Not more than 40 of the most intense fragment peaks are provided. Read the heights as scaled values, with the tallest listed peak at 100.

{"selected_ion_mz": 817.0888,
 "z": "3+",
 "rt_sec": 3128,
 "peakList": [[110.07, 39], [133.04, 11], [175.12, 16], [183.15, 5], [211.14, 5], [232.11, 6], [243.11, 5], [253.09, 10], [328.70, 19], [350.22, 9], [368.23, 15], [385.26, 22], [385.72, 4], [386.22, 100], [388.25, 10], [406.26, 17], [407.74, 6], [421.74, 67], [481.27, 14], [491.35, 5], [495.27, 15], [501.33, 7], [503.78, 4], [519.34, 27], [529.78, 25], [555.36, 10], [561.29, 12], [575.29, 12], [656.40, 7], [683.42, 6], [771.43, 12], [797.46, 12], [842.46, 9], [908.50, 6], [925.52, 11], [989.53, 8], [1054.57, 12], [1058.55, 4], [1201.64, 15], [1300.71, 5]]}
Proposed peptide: [+304.2054]-TLHDAFC[+57.0215]VFEQNQGLPLR (0.99)
Mods: an iTRAQ 8-plex tag on the N-terminus and carbamidomethylation on C7
Formula: C102[13C]7H169N30[15N]O31S
Calculated mass: 2448.2527 Da
Mass error: -3.3 ppm
Intensity explained: 84%
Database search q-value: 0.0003
Precursor neutral mass: 2448.245 Da
Order taken from the database: G14-L15, P16-L17
Fragment ions: 175.12 y1; 385.26 y3; 555.36 y5; 683.42 y6; 797.46 y7; 925.52 y8; 1054.57 y9; 1201.64 y10; 1300.71 y11; 406.26 b1; 519.34 b2; 656.40 b3; 328.70 b3^2+; 771.43 b4; 386.22 b4^2+; 842.46 b5; 421.74 b5^2+; 989.53 b6; 495.27 b6^2+; 575.29 b7^2+; 368.23 y3-17; 908.50 y8-17; 501.33 b2-18; 491.35 a2; 183.15 int. LP-28; 211.14 int. LP; 243.11 int. QN; 253.09 int. HD; 110.07 Imm-H; 133.04 Imm-C(cam)

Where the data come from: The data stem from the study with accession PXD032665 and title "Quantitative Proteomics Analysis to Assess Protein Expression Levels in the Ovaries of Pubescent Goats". Species sampled: Capra hircus. The enzyme used for digestion was trypsin. Measured on Q Exactive HF.